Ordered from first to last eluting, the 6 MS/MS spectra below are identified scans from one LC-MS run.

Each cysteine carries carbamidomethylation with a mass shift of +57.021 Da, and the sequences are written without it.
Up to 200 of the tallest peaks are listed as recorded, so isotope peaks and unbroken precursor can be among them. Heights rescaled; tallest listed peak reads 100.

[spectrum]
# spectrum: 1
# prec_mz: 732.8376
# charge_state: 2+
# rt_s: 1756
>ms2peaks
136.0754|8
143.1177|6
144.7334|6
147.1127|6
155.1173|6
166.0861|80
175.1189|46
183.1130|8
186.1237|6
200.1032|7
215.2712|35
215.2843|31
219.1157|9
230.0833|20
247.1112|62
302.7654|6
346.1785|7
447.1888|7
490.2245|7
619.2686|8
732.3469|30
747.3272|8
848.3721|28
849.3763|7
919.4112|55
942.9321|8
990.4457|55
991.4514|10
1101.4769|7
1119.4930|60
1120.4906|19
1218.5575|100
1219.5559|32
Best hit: VM(+15.99)VEAATQEEADR
Confidence in the match: confident
Alternative assignments: none close
Mods: oxidation on M2
Explained intensity: 68%
Marked peaks:
* 1218.56 = y(11)
* 247.11 = b(2)
* 1119.49 = y(10)
* 990.45 = y(9)
* 919.41 = y(8)
* 175.12 = y(1)
* 1219.56 = y(11) M+1
* 848.37 = y(7)
* 1120.49 = y(10) M+1
* 991.45 = y(9) M+1
* 219.12 = a(2)
* 619.27 = y(5)
* 747.33 = y(6)
* 183.11 = b(2)-CH4SO
* 447.19 = int M(+15.99)VEA
* 1101.48 = y(10)-H2O
* 346.18 = b(3)
* 490.22 = y(4)
* 849.38 = y(7) M+1

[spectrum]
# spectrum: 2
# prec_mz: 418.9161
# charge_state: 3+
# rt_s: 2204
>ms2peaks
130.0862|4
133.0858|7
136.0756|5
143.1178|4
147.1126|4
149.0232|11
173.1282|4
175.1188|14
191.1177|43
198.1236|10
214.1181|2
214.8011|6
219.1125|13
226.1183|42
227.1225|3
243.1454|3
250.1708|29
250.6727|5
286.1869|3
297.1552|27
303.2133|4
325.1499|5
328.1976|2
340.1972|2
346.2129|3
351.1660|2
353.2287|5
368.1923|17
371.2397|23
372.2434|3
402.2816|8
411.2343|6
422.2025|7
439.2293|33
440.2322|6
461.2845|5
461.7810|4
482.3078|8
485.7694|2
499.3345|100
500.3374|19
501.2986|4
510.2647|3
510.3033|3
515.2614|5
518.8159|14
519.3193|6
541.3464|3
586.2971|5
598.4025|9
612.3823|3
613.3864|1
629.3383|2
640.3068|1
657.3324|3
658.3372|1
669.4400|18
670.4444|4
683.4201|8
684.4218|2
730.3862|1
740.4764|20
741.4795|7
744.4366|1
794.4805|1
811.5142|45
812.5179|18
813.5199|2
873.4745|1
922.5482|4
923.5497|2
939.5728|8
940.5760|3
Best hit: FAPQAAAVPVRK
Confidence in the match: confident
Alternative assignments: none close
Mods: none
Explained intensity: 80%
Marked peaks:
* 499.33 = y(4)
* 811.51 = y(8)
* 191.12 = a(2)
* 226.12 = int PQ
* 439.23 = int PQAAA
* 250.17 = y(4)++
* 297.16 = int APQ
* 740.48 = y(7)
* 500.34 = y(4) M+1
* 669.44 = y(6)
* 812.52 = y(8) M+1
* 368.19 = int APQA
* 518.82 = y(10)++
* 219.11 = b(2)
* 198.12 = int PQ-CO
* 598.40 = y(5)
* 939.57 = y(9)
* 402.28 = y(3)
* 482.31 = y(4)-NH3
* 741.48 = y(7) M+1
* 519.32 = y(10)++ M+1
* 440.23 = int PQAAA M+1
* 586.30 = b(6)
* 250.67 = y(4)++ M+1
* 515.26 = b(5)
* 353.23 = int PVR
* 670.44 = y(6) M+1
* 147.11 = y(1)
* 303.21 = y(2)
* 922.55 = y(9)-NH3
* 130.09 = y(1)-NH3
* 657.33 = b(7)
* 510.30 = y(10)-NH3++
* 286.19 = y(2)-NH3
* 346.21 = y(10)+++
* 940.58 = y(9) M+1
* 227.12 = int PQ M+1
* 214.12 = int AAA
* 629.34 = a(7)
* 813.52 = y(8) M+2
* 923.55 = y(9)-NH3 M+1
* 640.31 = b(7)-NH3
* 794.48 = y(8)-NH3
* 658.34 = b(7) M+1

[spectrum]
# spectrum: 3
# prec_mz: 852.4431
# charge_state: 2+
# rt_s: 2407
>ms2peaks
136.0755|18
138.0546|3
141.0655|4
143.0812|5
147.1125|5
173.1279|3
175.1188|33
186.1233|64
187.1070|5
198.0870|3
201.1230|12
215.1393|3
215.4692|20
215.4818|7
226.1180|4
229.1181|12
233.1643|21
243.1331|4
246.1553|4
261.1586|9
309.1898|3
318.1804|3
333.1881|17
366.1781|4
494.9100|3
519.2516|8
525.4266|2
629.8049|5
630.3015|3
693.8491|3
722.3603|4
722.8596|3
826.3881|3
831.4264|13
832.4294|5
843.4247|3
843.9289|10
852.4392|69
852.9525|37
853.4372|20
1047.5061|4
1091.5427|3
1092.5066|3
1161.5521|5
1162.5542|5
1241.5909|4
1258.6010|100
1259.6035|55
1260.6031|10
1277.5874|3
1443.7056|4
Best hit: FLGKPNTDQAIADSAR
Confidence in the match: confident
Alternative assignments: none close
Mods: none
Explained intensity: 70%
Marked peaks:
* 1258.60 = y(12)
* 852.44 = precursor++
* 186.12 = int GK
* 1259.60 = y(12) M+1
* 175.12 = y(1)
* 233.16 = a(2)
* 333.19 = y(3)
* 831.43 = y(8)
* 843.93 = precursor-NH3++
* 1260.60 = y(12) M+2
* 261.16 = b(2)
* 519.25 = y(5)
* 629.80 = y(12)++
* 832.43 = y(8) M+1
* 1162.55 = y(11) M+1
* 1161.55 = y(11)
* 246.16 = y(2)
* 1047.51 = y(10)
* 1443.71 = y(14)
* 722.36 = y(14)++
* 318.18 = b(3)
* 843.42 = precursor-H2O++
* 722.86 = y(14)++ M+1
* 630.30 = y(12)++ M+1
* 693.85 = y(13)++

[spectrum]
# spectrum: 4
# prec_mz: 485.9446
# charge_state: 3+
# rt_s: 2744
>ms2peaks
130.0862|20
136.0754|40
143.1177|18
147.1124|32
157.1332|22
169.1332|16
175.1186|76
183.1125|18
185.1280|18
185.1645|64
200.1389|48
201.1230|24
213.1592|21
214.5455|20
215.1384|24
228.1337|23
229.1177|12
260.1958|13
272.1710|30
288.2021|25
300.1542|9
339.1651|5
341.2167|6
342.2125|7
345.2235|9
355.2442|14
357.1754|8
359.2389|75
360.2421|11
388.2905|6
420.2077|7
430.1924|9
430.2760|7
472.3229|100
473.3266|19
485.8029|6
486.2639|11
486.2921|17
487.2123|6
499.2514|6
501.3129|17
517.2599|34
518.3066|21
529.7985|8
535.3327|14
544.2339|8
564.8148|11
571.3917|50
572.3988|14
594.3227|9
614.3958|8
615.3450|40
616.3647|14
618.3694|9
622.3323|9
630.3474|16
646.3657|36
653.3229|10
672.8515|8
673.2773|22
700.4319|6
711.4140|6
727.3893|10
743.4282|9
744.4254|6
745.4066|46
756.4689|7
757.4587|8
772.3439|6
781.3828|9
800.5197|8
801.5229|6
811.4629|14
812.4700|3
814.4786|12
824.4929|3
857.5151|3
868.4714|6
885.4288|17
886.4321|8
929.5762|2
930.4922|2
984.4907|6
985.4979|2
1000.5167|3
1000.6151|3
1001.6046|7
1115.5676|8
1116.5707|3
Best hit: VIKDADGGEVIAIR
Confidence in the match: confident
Alternative assignments: none close
Mods: none
Explained intensity: 37%
Marked peaks:
* 472.32 = y(4)
* 175.12 = y(1)
* 359.24 = y(3)
* 185.16 = a(2)
* 571.39 = y(5)
* 288.20 = y(2)
* 213.16 = b(2)
* 473.33 = y(4) M+1
* 885.43 = b(9)
* 572.40 = y(5) M+1
* 814.48 = y(8)
* 360.24 = y(3) M+1
* 622.33 = y(12)++
* 430.19 = int KDAD
* 757.46 = y(7)
* 886.43 = b(9) M+1
* 1115.57 = y(11)
* 342.21 = y(3)-NH3
* 984.49 = b(10)
* 700.43 = y(6)
* 1116.57 = y(11) M+1
* 985.50 = b(10) M+1

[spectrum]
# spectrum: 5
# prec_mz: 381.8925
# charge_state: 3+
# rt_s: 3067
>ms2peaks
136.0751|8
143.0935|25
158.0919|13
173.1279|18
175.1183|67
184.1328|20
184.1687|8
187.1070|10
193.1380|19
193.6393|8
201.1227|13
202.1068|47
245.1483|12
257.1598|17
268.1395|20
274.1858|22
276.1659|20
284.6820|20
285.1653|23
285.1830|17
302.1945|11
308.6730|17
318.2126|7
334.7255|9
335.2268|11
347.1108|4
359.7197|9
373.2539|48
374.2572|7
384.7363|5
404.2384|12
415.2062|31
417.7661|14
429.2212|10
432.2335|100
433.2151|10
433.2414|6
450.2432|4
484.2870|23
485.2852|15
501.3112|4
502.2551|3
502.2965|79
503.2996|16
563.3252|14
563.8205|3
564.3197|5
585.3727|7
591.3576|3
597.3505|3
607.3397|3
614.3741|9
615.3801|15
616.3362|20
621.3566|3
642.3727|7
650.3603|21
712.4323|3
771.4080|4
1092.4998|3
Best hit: QRFPLEVVR
Confidence in the match: confident
Alternative assignments: none close
Mods: none
Explained intensity: 52%
Marked peaks:
* 432.23 = b(3)
* 502.30 = y(4)
* 175.12 = y(1)
* 373.25 = y(3)
* 415.21 = b(3)-NH3
* 285.17 = b(2)
* 484.29 = y(4)-H2O
* 274.19 = y(2)
* 268.14 = b(2)-NH3
* 257.16 = y(2)-NH3
* 503.30 = y(4) M+1
* 615.38 = y(5)
* 158.09 = y(1)-NH3
* 404.24 = a(3)
* 614.37 = a(5)
* 642.37 = b(5)
* 374.26 = y(3) M+1
* 771.41 = b(6)
* 712.43 = y(6)

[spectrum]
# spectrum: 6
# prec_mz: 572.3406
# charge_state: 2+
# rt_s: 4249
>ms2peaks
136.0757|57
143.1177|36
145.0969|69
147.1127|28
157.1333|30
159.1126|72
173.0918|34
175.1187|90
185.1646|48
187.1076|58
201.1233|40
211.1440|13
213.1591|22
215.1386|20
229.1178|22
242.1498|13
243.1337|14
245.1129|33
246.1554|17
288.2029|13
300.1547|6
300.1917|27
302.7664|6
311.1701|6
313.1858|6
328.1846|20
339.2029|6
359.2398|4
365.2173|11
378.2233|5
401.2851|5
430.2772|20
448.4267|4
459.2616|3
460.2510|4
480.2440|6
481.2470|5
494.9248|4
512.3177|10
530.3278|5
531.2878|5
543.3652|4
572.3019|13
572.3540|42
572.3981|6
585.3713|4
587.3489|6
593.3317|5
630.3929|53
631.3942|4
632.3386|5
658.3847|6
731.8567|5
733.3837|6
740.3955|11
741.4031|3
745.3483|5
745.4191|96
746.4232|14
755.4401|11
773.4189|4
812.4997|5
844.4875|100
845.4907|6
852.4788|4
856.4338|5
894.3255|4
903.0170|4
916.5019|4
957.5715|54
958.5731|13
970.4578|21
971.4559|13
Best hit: SVIVDSLAALR
Confidence in the match: confident
Alternative assignments: none close
Mods: none
Explained intensity: 53%
Marked peaks:
* 844.49 = y(8)
* 745.42 = y(7)
* 175.12 = y(1)
* 159.11 = a(2)
* 187.11 = b(2)
* 957.57 = y(9)
* 630.39 = y(6)
* 185.16 = int VI-CO
* 201.12 = int SL
* 300.19 = b(3)
* 213.16 = int VI
* 430.28 = y(4)
* 328.18 = int IVD
* 746.42 = y(7) M+1
* 288.20 = y(2)
* 958.57 = y(9) M+1
* 845.49 = y(8) M+1
* 543.37 = y(5)
* 359.24 = y(3)
* 631.39 = y(6) M+1

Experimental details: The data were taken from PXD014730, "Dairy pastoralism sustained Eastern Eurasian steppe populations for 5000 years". The sample: organism: Homo sapiens (ancient); material: dental calculus; extract: demineralized, SP3 protein extraction. Enzymatic digestion was performed using trypsin. Recorded on Q Exactive.